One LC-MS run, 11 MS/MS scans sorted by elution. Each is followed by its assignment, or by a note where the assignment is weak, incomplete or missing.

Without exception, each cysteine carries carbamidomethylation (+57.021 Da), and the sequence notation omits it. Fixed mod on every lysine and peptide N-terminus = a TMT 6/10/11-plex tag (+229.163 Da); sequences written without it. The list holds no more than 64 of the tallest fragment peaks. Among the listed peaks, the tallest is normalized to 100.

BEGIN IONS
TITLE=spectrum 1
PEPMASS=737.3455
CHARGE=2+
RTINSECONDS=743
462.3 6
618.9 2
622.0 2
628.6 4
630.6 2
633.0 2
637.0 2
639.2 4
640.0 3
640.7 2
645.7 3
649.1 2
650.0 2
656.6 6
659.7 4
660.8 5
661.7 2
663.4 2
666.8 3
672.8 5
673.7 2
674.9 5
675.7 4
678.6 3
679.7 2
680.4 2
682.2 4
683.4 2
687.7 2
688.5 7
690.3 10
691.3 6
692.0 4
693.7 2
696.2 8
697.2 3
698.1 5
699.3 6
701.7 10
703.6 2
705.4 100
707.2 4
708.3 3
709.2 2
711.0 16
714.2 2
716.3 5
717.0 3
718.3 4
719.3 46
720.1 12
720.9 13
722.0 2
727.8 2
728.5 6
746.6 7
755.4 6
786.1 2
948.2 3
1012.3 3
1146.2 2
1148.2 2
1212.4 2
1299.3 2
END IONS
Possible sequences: {"M[Oxidation]QTYQDAESR": "85%"}
Mods: oxidation on M1 | Elemental formula: C57[13C]4H97N16[15N]O23S | Calculated mass: 1472.6768 Da | Mass error: -0.3 ppm | Share of listed intensity explained: 27%
Fragment annotation: y4 = 462.3 | y6 = 705.4

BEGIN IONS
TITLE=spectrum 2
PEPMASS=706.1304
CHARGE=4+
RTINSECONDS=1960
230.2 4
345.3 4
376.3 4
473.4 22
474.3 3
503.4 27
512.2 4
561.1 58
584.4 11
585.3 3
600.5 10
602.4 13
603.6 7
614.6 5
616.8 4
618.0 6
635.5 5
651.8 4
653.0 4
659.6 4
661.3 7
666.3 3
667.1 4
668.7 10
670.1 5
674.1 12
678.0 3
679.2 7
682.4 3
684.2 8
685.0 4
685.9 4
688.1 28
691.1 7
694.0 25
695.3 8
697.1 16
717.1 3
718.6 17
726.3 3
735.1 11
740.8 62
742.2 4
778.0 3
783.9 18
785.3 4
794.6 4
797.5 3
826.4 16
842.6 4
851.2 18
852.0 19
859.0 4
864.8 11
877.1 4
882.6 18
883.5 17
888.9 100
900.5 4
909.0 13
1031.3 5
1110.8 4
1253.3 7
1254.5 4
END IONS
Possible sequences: {"DSTKDDNSNPGGKTDEPK": "99%"}
Mods: only the fixed ones | Elemental formula: C107[13C]16H201N27[15N]4O43 | Calculated mass: 2820.4913 Da | Mass error: +0.4 ppm | Share of listed intensity explained: 45%
Fragment annotation: y1 = 376.3 | y2 = 473.4 | y3 = 602.4 | y9++ = 694.0 | y11++ = 794.6 | y13++ = 909.0 | y17+++ = 826.4 | b1 = 345.3 | b5++ = 503.4 | b6++ = 561.1 | b7++ = 618.0 | b8++ = 661.3 | b9++ = 718.6 | b13+++ = 668.7 | b15++ = 1110.8 | b15+++ = 740.8 | b16+++ = 783.9 | y3-H2O = 584.4 | y13-H2O+++ = 600.5 | y2 isotope = 474.3

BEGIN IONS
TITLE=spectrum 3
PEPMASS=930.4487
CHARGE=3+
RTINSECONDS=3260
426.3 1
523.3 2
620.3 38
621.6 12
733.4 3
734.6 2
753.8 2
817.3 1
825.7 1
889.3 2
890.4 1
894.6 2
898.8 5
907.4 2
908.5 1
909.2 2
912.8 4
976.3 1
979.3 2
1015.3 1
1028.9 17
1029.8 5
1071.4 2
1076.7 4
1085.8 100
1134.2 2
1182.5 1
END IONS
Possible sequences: {"HAASYSSDSENQGSYSGVIPPPPGR": "90%"}
Mods: only the fixed ones | Elemental formula: C117[13C]4H182N33[15N]O42 | Calculated mass: 2788.3255 Da | Mass error: -0.5 ppm | Share of listed intensity explained: 77%
Fragment annotation: y6 = 620.3 | y7 = 733.4 | b18++ = 1028.9 | b19++ = 1085.8 | b20++ = 1134.2 | b19-H2O++ = 1076.7 | y7 isotope = 734.6

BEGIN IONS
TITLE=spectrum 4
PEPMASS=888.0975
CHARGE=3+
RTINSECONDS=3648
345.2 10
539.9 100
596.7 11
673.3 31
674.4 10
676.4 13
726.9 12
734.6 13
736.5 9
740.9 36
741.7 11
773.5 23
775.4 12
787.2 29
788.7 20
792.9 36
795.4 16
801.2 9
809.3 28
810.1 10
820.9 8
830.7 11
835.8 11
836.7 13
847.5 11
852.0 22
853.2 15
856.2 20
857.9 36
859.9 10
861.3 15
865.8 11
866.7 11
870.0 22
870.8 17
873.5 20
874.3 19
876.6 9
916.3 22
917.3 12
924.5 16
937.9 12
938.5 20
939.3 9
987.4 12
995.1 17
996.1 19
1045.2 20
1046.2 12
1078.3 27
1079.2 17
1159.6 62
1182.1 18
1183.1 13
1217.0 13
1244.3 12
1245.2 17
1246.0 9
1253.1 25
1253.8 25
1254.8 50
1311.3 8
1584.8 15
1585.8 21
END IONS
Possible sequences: {"DGFKGDLCEHEENPCQLR": "99%"}
Mods: only the fixed ones | Elemental formula: C106[13C]8H178N30[15N]2O37S2 | Calculated mass: 2661.2681 Da | Mass error: +1.0 ppm | Share of listed intensity explained: 44%
Fragment annotation: y5 = 673.3 | y6 = 787.2 | y7 = 916.3 | y8 = 1045.2 | y10 = 1311.3 | y11++ = 736.5 | y12++ = 792.9 | y17++ = 1159.6 | y17+++ = 773.5 | b1 = 345.2 | b6 = 1078.3 | b8++ = 676.4 | b9++ = 740.9 | b10++ = 809.3 | b12++ = 938.5 | b17++ = 1244.3 | b10+++ or b6++ = 539.9 | y5 isotope = 674.4 | y7 isotope = 917.3 | y8 isotope = 1046.2 | b6 isotope = 1079.2

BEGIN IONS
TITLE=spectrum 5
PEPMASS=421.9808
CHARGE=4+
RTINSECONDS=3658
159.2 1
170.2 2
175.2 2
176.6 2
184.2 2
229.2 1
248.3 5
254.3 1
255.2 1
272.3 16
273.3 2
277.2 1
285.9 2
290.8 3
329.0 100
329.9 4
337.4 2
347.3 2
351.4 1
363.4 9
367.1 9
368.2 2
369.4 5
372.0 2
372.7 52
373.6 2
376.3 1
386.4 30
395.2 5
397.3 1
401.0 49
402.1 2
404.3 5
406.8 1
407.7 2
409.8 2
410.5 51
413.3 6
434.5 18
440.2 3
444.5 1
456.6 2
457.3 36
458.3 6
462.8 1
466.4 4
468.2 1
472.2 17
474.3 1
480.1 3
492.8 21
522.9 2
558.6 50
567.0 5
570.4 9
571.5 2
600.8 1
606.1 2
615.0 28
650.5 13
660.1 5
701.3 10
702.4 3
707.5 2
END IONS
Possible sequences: {"NLLSCVQEIHSR": "35%"}
Fragment annotation: y1 = 175.2 | y9++ = 558.6 | y9+++ = 372.7 | y10++ = 615.0 | y10+++ = 410.5 | b2 = 457.3 | b3 = 570.4 | b2-NH3 = 440.2 | b2 isotope = 458.3 | b3 isotope = 571.5

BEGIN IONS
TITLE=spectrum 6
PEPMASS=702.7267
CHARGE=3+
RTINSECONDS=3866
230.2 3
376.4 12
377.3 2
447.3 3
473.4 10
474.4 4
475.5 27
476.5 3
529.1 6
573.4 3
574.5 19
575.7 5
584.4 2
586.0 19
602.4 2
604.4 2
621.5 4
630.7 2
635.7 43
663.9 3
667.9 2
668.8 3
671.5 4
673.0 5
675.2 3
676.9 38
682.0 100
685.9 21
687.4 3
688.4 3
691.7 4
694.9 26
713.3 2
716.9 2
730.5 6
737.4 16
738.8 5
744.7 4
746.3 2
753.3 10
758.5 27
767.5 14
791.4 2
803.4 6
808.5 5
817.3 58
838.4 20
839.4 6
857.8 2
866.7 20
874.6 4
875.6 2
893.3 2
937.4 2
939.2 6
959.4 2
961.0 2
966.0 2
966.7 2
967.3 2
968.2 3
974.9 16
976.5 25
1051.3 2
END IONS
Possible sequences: {"ENMAATNWKEPK": "98%"}
Mods: only the fixed ones | Elemental formula: C85[13C]12H155N20[15N]3O26S | Calculated mass: 2105.1548 Da | Mass error: +1.6 ppm | Share of listed intensity explained: 17%
Fragment annotation: y1 = 376.4 | y11++ = 874.6 | b8++ = 574.5 | b9++ = 753.3 | y2 or b2 = 473.4 | b10++ or y10++ = 817.3 | y1 isotope = 377.3

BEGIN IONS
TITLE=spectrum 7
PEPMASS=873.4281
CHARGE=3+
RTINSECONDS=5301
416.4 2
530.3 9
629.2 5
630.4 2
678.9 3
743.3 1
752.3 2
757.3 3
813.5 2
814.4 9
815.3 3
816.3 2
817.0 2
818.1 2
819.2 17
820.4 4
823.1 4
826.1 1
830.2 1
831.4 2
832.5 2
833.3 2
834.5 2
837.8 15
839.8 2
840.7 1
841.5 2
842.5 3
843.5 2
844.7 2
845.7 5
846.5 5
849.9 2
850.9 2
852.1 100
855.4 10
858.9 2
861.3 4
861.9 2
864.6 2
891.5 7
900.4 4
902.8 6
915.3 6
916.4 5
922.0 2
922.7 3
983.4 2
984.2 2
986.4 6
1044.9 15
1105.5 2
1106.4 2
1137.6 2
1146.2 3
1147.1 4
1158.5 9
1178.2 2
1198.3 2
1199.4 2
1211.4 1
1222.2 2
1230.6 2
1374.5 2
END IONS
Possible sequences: {"LSNCDPPPTYEEATGQVNLQR": "99%"}
Mods: only the fixed ones | Elemental formula: C108[13C]4H177N30[15N]O39S | Calculated mass: 2617.2645 Da | Mass error: -0.8 ppm | Share of listed intensity explained: 62%
Fragment annotation: y4 = 530.3 | y5 = 629.2 | y6 = 757.3 | y7 = 814.4 | y8 = 915.3 | y9 = 986.4 | y16++ = 900.4 | b5 = 819.2 | b6 = 916.4 | b10 = 1374.5 | b12++ = 817.0 | b14++ = 902.8 | b17++ = 1044.9 | b19++ = 1158.5 | b10-H2O++ = 678.9 | y15++ or b13++ = 852.1 | y7 isotope = 815.3 | b5 isotope = 820.4

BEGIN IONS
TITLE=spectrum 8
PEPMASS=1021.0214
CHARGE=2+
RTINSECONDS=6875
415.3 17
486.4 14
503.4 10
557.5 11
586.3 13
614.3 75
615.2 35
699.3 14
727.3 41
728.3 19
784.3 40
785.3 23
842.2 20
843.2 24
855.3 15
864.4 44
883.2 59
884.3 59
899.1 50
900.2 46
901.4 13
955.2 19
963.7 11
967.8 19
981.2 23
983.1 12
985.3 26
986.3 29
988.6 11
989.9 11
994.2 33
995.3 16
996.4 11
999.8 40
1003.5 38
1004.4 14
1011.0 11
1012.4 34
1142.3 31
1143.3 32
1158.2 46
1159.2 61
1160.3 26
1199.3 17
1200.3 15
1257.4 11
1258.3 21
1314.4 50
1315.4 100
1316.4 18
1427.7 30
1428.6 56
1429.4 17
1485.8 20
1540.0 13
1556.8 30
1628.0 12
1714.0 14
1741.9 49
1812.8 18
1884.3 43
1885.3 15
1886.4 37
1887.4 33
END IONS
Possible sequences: {"AGGAQLGVMQGPMGPMGPR": "99%"}
Mods: only the fixed ones | Elemental formula: C83[13C]4H146N25[15N]O24S3 | Calculated mass: 2040.0270 Da | Mass error: +0.6 ppm | Share of listed intensity explained: 33%
Fragment annotation: y8 = 842.2 | y9 = 899.1 | y11 = 1158.2 | y12 = 1257.4 | y13 = 1314.4 | b3 = 415.3 | b4 = 486.4 | b6 = 727.3 | b7 = 784.3 | b8 = 883.2 | b10 = 1142.3 | b11 = 1199.3 | a5 = 586.3 | a6 = 699.3 | a8 = 855.3 | b5 or y6 = 614.3 | b13 or y14 = 1427.7 | b6 isotope = 728.3 | b7 isotope = 785.3 | b11 isotope = 1200.3

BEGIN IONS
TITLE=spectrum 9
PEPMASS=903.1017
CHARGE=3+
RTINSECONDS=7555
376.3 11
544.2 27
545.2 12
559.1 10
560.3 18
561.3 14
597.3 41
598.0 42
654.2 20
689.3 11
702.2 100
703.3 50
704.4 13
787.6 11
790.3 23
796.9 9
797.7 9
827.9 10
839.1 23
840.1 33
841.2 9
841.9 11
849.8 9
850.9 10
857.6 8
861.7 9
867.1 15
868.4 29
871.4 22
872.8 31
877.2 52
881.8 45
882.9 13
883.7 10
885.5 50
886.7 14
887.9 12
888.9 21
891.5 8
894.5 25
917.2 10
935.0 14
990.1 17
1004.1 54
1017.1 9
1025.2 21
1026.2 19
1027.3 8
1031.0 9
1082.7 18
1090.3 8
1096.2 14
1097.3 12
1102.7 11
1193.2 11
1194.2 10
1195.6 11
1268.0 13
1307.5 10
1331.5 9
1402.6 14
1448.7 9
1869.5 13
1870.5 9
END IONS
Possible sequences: {"SVQPCDNYIASFAWHPTSQNR": "90%"}
Mods: only the fixed ones | Elemental formula: C116[13C]4H176N33[15N]O36S | Calculated mass: 2706.2812 Da | Mass error: +0.8 ppm | Share of listed intensity explained: 34%
Fragment annotation: y6 = 702.2 | y8 = 1025.2 | y9 = 1096.2 | y15+++ = 598.0 | y18++ = 1082.7 | b3 = 544.2 | b8 = 1193.2 | b8++ = 597.3 | b10++ = 689.3 | b13++ = 841.9 | b14++ = 935.0 | b17++ = 1102.7 | y7 or y14++ = 839.1 | b3 isotope = 545.2 | y6 isotope = 703.3 | b8 isotope = 1194.2

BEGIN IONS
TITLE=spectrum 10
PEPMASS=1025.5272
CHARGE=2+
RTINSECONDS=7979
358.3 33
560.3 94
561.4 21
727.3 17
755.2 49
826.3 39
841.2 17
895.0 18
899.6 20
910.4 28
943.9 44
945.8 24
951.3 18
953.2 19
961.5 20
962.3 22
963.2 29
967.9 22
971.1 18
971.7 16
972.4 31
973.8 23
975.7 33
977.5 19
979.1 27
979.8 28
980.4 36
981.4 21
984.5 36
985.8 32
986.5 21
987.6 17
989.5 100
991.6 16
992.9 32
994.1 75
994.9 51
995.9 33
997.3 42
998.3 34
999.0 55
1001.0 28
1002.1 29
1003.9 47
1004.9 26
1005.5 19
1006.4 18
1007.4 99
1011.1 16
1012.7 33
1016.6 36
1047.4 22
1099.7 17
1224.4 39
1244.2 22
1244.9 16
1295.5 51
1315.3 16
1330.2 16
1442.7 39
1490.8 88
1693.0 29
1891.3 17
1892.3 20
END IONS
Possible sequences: {"QSYFASVSYLDTQVGR": "90%"}
Mods: only the fixed ones | Elemental formula: C89[13C]4H141N22[15N]O29 | Calculated mass: 2049.0370 Da | Mass error: +1.4 ppm | Share of listed intensity explained: 31%
Fragment annotation: y5 = 560.3 | y8 = 951.3 | y11 = 1224.4 | y12 = 1295.5 | y13 = 1442.7 | y15 = 1693.0 | b1 = 358.3 | b4 = 755.2 | b5 = 826.3 | b7 = 1012.7 | b8 = 1099.7 | b11 = 1490.8 | a4 = 727.3 | a7 = 984.5 | prec-H2O++ = 1016.6 | y5 isotope = 561.4

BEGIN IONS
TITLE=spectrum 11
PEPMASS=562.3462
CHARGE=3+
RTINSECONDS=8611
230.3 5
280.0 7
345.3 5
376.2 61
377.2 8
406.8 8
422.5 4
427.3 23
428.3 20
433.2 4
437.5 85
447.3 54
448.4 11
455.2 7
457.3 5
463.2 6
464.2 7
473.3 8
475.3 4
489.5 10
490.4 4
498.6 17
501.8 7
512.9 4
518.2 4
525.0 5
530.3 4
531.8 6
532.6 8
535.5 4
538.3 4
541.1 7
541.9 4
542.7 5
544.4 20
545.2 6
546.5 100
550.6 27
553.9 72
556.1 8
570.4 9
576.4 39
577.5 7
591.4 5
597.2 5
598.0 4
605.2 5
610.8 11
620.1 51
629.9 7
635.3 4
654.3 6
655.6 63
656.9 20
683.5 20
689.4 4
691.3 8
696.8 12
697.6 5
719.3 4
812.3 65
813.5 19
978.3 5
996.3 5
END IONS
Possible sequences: {"NLLLEPSLEAK": "99%"}
Mods: only the fixed ones | Elemental formula: C71[13C]8H135N15[15N]2O22 | Calculated mass: 1684.0177 Da | Mass error: -0.5 ppm | Share of listed intensity explained: 61%
Fragment annotation: y1 = 376.2 | y2 = 447.3 | y3 = 576.4 | y4 = 689.4 | y6++ = 437.5 | y7++ = 501.8 | b2 = 457.3 | b3 = 570.4 | b4 = 683.5 | b5 = 812.3 | b5++ = 406.8 | b6++ = 455.2 | b7++ = 498.6 | b9++ = 620.1 | b10++ = 655.6 | b8-H2O++ = 546.5 | b9-H2O++ = 610.8 | y1 isotope = 377.2 | y2 isotope = 448.4 | y3 isotope = 577.5

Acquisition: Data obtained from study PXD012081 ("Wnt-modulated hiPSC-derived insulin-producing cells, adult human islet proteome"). Organism of origin: Homo sapiens. Digestion enzyme: trypsin. Run on Orbitrap Fusion, fragmented with CID. Fragment tolerance: 0.5 m/z.